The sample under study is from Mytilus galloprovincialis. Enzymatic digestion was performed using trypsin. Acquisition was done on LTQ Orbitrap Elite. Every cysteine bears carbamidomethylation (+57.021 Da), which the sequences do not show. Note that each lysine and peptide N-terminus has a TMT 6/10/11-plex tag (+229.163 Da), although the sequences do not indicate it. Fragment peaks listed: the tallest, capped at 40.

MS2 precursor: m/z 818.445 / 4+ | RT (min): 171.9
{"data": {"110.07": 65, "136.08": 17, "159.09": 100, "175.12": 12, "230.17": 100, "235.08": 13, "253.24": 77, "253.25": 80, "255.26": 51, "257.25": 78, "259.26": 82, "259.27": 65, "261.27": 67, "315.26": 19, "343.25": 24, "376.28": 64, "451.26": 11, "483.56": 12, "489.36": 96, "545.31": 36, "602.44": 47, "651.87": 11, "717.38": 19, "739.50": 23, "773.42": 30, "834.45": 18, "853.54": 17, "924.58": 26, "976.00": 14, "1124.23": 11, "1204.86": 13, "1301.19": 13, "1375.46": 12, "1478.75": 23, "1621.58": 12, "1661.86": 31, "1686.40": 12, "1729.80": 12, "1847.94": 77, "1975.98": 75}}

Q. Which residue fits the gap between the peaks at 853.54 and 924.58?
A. Taking the difference yields 71.04, in agreement with alanine (A), residue mass 71.04.

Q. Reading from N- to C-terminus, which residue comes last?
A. Lysine [K].

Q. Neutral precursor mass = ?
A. 3269.751 Da, from (m/z − 1.00728) × 4.

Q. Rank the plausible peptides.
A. LSDIDKDGMLDADEWALANHLIK
P(correct): 0.99
Alternatives: -

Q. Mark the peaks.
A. {"y1": 376.28, "y2": 489.36, "y3": 602.44, "y4": 739.50, "y5": 853.54, "y6": 924.58, "b1": 343.25, "b3": 545.31, "b5": 773.42, "b8^2+": 651.87, "b9^2+": 717.38, "b11": 1661.86, "b13": 1847.94, "a1": 315.26, "Imm-H": 110.07, "Imm-W": 159.09, "intact tag": 230.17}